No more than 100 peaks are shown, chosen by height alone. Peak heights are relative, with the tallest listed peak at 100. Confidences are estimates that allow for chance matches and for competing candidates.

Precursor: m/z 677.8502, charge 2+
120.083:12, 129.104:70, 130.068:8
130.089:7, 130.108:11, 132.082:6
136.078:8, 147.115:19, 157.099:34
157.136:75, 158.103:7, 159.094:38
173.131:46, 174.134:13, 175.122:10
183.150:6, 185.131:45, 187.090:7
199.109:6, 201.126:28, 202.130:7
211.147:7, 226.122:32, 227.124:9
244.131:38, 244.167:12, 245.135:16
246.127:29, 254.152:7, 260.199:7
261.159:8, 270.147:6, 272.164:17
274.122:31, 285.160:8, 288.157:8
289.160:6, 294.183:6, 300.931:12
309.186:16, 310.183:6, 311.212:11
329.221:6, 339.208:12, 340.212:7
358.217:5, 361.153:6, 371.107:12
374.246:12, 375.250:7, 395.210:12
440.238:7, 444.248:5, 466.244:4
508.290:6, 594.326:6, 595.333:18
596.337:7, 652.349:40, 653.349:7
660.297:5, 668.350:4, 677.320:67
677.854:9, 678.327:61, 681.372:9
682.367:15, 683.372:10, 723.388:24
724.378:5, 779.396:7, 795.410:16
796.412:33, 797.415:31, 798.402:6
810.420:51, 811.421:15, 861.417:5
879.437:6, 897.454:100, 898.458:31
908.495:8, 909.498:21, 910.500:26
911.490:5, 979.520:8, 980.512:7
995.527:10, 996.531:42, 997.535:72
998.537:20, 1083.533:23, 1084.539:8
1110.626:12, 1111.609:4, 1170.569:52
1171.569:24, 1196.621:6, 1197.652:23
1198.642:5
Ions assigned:
175.122,y1 +R
395.210,y3 +GY
508.290,y4 +L
595.333,y5 +S
652.349,y6 +G
723.388,y7 +A
810.420,y8 +S
897.454,y9 +S
1083.533,y10 +W
1170.569,y11 +S
185.131,b2 +AI
272.164,b3 +S
879.437,y9-H2O
254.152,b3-H2O
440.238,b4-H2O
157.136,a2
244.167,a3
677.854,p^2+
361.153,int(SWS)
136.078,imm. Y
159.094,imm. W
596.337,y5 13C
653.349,y6 13C
811.421,y8 13C
898.458,y9 13C
1084.539,y10 13C
1171.569,y11 13C
Match: AISWSSAGSLGYR
Conf.: 0.99
PTMs: none
Error: +13.4 ppm
Share of listed intensity explained: 36%
Protein's organism: Carnobacterium divergens
Stretches of unproven order: A1-I2, G11-Y12

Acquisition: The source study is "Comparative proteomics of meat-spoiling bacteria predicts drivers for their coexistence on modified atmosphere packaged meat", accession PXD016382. Experimental condition: material: bacterial cells; medium: meat simulation medium; time: exponential growth phase. The proteins were cleaved with trypsin. The measurements used Q Exactive HF-X as the mass spectrometer and HCD for fragmentation.